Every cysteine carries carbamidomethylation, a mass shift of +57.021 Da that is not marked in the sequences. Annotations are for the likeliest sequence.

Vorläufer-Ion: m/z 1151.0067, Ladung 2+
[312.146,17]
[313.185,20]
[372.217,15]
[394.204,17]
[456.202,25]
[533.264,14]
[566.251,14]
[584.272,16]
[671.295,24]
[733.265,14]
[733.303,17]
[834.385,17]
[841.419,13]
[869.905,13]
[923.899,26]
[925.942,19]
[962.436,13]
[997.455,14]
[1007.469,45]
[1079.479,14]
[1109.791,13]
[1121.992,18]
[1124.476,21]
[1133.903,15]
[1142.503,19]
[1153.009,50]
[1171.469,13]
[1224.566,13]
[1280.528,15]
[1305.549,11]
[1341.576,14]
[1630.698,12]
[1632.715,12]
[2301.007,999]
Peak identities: 533.264 (y4) | 962.436 (y7) | 1305.549 (y10) | 1630.698 (y13) | 456.202 (b5) | 584.272 (b7) | 671.295 (b8) | 1224.566 (b13) | 566.251 (b7-H2O) | 1142.503 (prec-NH3^2+) | 2301.007 (prec)
Possible peptides:
#1 GSPVDAGSPEVPMDYHEDDKR (prob. 90%)
Modifications: none; Elemental formula: C96H145N27O37S; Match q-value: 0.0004; Measured neutral mass: 2299.999 Da

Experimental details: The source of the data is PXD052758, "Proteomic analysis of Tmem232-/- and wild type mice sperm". Source species: Mus musculus. Protease: trypsin. Run on timsTOF Pro. Note that fragments of known charge are reported as if singly charged.